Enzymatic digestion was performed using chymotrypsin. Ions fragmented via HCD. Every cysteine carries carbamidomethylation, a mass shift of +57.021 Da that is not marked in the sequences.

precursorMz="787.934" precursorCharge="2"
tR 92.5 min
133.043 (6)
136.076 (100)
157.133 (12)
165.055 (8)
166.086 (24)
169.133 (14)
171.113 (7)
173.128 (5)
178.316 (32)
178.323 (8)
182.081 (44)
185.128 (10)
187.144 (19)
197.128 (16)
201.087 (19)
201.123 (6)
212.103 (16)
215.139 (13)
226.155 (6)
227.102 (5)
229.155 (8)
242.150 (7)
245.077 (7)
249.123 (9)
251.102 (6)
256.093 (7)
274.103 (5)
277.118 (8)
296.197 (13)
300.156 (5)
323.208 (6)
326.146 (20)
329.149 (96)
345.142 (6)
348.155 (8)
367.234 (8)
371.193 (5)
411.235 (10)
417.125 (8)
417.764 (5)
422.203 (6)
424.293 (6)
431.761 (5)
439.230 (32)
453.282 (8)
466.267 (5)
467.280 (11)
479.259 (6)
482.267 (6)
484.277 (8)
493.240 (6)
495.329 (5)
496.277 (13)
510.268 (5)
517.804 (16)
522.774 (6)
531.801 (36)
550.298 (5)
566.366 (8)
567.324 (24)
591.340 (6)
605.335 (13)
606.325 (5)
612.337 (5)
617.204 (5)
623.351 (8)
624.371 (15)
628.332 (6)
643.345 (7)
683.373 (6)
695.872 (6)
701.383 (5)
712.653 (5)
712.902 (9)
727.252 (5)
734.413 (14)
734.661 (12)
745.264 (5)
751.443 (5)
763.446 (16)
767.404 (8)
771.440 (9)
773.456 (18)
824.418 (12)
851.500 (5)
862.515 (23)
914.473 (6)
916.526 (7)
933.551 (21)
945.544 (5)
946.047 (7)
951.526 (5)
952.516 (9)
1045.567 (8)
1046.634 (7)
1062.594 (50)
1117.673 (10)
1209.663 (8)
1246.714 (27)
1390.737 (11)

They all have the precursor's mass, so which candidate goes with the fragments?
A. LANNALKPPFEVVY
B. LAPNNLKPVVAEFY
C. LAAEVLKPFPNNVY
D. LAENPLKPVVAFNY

B

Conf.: confident
Annotated peaks: 182.08 is y1 | 329.15 is y2 | 824.42 is y7 | 952.52 is y8 | 1390.74 is y12 | 695.87 is y12^2 | 185.13 is b2 | 510.27 is b5 | 623.35 is b6 | 751.44 is b7 | 1046.63 is b10 | 1117.67 is b11 | 1246.71 is b12 | 493.24 is b5-17 | 605.34 is b6-18 | 606.33 is b6-17 | 734.41 is b7-17 | 157.13 is a2 | 296.20 is internal PVV | 300.16 is internal VAE | 326.15 is internal PNN | 348.16 is internal AEF | 367.23 is internal PVVA | 424.29 is internal KPVV | 439.23 is internal PNNL | 453.28 is internal NLKP | 496.28 is internal PVVAE | 567.32 is internal PNNLK | 643.35 is internal PVVAEF | 136.08 is immonium Y